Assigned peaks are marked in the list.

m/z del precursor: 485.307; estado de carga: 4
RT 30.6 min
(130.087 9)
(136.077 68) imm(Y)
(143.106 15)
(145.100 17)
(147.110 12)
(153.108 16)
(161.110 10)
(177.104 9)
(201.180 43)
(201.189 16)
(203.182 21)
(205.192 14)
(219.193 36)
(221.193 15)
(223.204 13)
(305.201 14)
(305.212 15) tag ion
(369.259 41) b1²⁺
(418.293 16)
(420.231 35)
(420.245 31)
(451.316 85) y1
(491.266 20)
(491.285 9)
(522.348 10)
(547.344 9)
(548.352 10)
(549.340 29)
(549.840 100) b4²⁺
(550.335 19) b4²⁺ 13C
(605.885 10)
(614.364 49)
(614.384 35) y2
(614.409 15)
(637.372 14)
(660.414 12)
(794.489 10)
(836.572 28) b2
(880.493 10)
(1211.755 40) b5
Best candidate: (itraq8)-K(itraq8)VFDLLYK(itraq8), probability 99%
Formula: C72[13C]21H152N19[15N]3O21; Monoisotopic mass: 1937.2118 Da; Share of listed intensity explained: 44%; Bond coverage: 6 of 7; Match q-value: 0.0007; Observed mass: 1937.199 Da; Order taken from the database: F3-D4

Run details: The analysed material came from Arachis hypogaea. Sample details: run type: fraction series; material: shell; extract: high-pH reversed-phase peptide fraction; itraq channels: mixed treatment conditions. Cleavage enzyme: trypsin. Run on TripleTOF 5600.